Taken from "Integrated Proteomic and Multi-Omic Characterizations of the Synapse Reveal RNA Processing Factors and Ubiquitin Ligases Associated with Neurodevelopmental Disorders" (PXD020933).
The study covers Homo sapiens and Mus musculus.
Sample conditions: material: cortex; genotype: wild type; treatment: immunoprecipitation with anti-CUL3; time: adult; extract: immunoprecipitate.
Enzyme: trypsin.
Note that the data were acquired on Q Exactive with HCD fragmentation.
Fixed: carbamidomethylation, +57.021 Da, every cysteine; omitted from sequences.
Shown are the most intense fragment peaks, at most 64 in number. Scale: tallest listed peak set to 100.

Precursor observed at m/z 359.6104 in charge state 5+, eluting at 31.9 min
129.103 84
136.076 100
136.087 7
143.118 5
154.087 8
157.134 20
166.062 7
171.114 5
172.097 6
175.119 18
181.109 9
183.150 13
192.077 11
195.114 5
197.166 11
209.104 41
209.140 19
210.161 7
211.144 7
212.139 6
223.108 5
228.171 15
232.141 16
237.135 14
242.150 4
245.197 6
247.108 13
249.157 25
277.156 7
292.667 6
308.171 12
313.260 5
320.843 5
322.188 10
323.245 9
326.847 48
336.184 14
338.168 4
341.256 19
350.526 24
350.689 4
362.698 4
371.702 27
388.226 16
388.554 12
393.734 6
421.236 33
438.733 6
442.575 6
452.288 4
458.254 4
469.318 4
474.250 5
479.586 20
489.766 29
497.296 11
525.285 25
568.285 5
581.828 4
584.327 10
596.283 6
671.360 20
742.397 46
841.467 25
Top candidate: KVIQYLAHVASSHKGR (prob. 0.99)
Modified residues: none
Matched intensity: 68%
Measured neutral mass: 1793.016 Da
Residues whose order the peaks leave open: K1-V2, H13-K14
Fragment ions: [(136.076, "immonium Y"), (143.118, "int VA-CO"), (171.114, "int VA"), (175.119, "y1+"), (181.109, "int AH-CO"), (209.104, "int AH"), (209.140, "int HV-CO"), (210.161, "b2-H2O+"), (211.144, "b2-NH3+"), (228.171, "b2+"), (232.141, "y2+"), (237.135, "int HV"), (242.150, "int IQ"), (277.156, "int YL"), (292.667, "y5++"), (308.171, "int AHV"), (313.260, "a3+"), (322.188, "int LAH"), (323.245, "b3-H2O+"), (326.847, "y9+++"), (336.184, "y6++"), (341.256, "b3+"), (350.526, "y10+++"), (362.698, "y7-H2O++"), (371.702, "y7++"), (421.236, "y8++"), (442.575, "y12+++"), (452.288, "b4-NH3+"), (469.318, "b4+"), (489.766, "y9++"), (497.296, "y4+"), (525.285, "y10++"), (581.828, "y11++"), (584.327, "y5+"), (671.360, "y6+"), (742.397, "y7+"), (841.467, "y8+")]